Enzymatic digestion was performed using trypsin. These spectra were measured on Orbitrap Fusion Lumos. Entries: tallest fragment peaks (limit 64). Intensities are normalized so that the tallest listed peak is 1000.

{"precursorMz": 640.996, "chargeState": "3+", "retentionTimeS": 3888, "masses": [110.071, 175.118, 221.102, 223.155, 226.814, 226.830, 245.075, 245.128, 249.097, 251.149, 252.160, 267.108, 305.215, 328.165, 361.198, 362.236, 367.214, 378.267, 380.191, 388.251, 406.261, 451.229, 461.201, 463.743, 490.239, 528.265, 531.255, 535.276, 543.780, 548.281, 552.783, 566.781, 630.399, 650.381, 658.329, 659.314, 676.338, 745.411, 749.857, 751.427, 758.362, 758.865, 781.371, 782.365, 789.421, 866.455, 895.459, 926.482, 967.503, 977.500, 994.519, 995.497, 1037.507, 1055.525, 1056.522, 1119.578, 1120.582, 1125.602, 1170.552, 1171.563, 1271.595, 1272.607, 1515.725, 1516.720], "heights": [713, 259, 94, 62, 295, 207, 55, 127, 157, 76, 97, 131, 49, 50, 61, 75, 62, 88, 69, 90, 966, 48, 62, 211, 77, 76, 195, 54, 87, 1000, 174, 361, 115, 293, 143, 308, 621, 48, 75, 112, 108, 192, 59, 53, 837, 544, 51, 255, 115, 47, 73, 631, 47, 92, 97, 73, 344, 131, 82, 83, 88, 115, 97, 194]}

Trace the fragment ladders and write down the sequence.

The 3+ precursor ion, m/z 640.996, has neutral mass 1919.966 Da.

Take water plus a proton (19.018) as the start and read the y series from the C-terminus:
y1 175.118: +156.100 = R
y3 451.229: +276.111 = a gap (could be E + F, in either order)
y4 548.281: +97.052 = P
y5 676.338: +128.057 = Q
y6 789.421: +113.083 = L/I
y7 926.482: +137.061 = H
y8 1055.525: +129.043 = E
y9 1170.552: +115.027 = D
y10 1271.595: +101.043 = T
y12 1515.725: +244.130 = a gap (could be F + P, or L/I + M, in either order)
Mass difference, last y ion to MH+: 405.25 = T with the terminal +304.21

From the N-terminus, the b series, with one proton (1.007) as its origin:
b1 406.261: +405.254 = T with the terminal +304.21
b3 650.381: +244.120 = a gap (could be F + P, or L/I + M, in either order)
b4 751.427: +101.046 = T
b5 866.455: +115.028 = D
b6 995.497: +129.042 = E

Together the steps give (+304.21)-T[244.120]TDEHLQP[276.111]R, with each open stretch written as its mass. Read L as L or I.

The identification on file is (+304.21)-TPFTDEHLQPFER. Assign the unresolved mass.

244.120: PF, 244.121 by calculation
276.111: FE, 276.111 by calculation
Its calculated mass is 1919.970 Da, and the precursor gives 1919.966.

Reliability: secure
Labelled peaks: 175.12 [y1]; 451.23 [y3]; 548.28 [y4]; 676.34 [y5]; 789.42 [y6]; 926.48 [y7]; 463.74 [y7++]; 1055.53 [y8]; 528.27 [y8++]; 1170.55 [y9]; 1271.60 [y10]; 1515.73 [y12]; 758.36 [y12++]; 406.26 [b1]; 650.38 [b3]; 751.43 [b4]; 866.46 [b5]; 995.50 [b6]; 566.78 [b7++]; 531.26 [y4-NH3]; 658.33 [y5-H2O]; 659.31 [y5-NH3]; 1037.51 [y8-H2O]; 378.27 [a1]; 967.50 [a6]; 223.16 [int(HL-CO)]; 245.08 [int(DE)]; 245.13 [int(PF)]; 249.10 [int(EH-H2O)]; 251.15 [int(HL)]; 267.11 [int(EH)]; 380.19 [int(EHL)]; 461.20 [int(PFTD)]; 110.07 [imm H]; 305.22 [tag ion]; 758.87 [y12++ 13C]; 1056.52 [y8 13C]; 1171.56 [y9 13C]; 1272.61 [y10 13C]